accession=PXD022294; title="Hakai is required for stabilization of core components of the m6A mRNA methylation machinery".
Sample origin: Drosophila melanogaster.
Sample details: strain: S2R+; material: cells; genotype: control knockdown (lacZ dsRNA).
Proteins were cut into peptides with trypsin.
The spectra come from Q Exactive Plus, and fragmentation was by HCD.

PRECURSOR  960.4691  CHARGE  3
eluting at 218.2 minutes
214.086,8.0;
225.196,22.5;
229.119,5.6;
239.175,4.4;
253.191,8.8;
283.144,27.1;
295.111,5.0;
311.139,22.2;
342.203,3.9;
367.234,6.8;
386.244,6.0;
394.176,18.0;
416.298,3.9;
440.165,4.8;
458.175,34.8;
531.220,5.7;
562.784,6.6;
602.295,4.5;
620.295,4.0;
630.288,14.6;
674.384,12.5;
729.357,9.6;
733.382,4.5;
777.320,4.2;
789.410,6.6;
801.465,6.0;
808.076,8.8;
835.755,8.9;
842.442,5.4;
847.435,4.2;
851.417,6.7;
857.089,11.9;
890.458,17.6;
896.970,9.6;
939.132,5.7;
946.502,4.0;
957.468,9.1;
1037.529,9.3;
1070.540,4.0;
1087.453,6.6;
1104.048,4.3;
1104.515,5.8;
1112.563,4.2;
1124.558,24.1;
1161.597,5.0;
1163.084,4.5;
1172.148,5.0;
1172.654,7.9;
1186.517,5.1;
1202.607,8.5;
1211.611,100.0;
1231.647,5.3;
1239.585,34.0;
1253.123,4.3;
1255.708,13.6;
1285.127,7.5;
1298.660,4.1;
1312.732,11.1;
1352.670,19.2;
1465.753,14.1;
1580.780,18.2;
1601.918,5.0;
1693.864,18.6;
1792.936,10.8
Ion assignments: 229.119 int. LD, 283.144 a2, 295.111 int. FM(+15.99), 311.139 b2, 342.203 int. LDL, 394.176 b3-CH4SO, 416.298 y3, 440.165 b3-H2O, 458.175 b3, 531.220 int. PTW(+31.99)N, 562.784 y9^2+, 620.295 y10^2+, 630.288 int. PTW(+31.99)NV, 674.384 y5, 729.357 int. PTW(+31.99)NVV, 733.382 y12^2+, 789.410 y6, 808.076 y20^3+, 847.435 y14^2+, 857.089 y21^3+, 890.458 y7, 896.970 y15^2+, 939.132 precursor-CH4SO^3+, 946.502 y16^2+, 1037.529 y8, 1087.453 b8, 1104.048 y18-NH3^2+, 1112.563 y18^2+, 1124.558 y9, 1163.084 y19^2+, 1186.517 b9, 1202.607 y20-H2O^2+, 1211.611 y20^2+, 1239.585 y10, 1253.123 y21-CH4SO^2+, 1285.127 y21^2+, 1352.670 y11, 1465.753 y12, 1580.780 y13, 1693.864 y14, 1792.936 y15
Ranking:
- YFM(+15.99)PTW(+31.99)NVVLDLLDSFTDEELKR (confidence 0.85)
- anything else (confidence 0.15)
Modified residues: oxidation on M3 and dioxidation on W6
Chemical formula: C131H195N29O42S
Calculated monoisotopic mass: 2878.3735 Da
Share of listed intensity explained: 76%
Cleavages seen: 17 of 22
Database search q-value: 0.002
From protein: Probable ubiquitin carboxyl-terminal hydrolase FAF (faf, P55824)
Residues: 347-369
Measured neutral mass: 2878.385 Da